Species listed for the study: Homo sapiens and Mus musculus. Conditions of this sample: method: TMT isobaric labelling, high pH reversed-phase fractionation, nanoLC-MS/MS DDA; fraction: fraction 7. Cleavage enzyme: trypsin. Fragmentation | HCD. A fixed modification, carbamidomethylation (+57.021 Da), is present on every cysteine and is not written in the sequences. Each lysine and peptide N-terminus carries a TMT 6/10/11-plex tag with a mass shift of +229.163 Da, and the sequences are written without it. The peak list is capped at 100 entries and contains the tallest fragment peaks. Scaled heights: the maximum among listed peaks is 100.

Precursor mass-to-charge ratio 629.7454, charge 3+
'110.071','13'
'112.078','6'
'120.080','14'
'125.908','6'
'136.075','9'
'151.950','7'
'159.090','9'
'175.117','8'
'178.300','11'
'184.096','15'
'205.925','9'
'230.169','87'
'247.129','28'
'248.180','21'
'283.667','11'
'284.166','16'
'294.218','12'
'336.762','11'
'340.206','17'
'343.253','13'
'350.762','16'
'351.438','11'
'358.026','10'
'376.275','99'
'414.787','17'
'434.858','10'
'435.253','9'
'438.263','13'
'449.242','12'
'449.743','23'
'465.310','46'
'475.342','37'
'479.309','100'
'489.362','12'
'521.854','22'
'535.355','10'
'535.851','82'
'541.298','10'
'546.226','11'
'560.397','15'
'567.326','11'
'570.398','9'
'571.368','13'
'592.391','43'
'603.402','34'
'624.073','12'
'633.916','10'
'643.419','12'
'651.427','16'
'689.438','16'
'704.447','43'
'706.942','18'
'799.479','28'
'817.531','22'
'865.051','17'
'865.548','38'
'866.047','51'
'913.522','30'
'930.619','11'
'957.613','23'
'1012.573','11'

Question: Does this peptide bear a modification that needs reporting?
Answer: No, none.

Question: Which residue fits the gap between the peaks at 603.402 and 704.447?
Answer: Peak-to-peak difference 101.045; matches threonine (T), residue mass 101.048.

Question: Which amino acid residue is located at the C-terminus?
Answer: Lysine [K].

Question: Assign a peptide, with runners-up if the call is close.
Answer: KIQEILTQVK
Assignment confidence: very strong

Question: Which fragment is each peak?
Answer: 376.275 (y1 +K), 475.342 (y2 +V), 603.402 (y3 +Q), 704.447 (y4 +T), 817.531 (y5 +L), 930.619 (y6 +I), 294.218 (b1^2+ +K), 350.762 (b2^2+ +I), 414.787 (b3^2+ +Q), 957.613 (b4 +E), 479.309 (b4^2+), 535.851 (b5^2+ +I), 592.391 (b6^2+ +L), 706.942 (b8^2+ +TQ), 633.916 (b7-H2O^2+), 624.073 (precursor-NH3^3+), 230.169 (tag ion)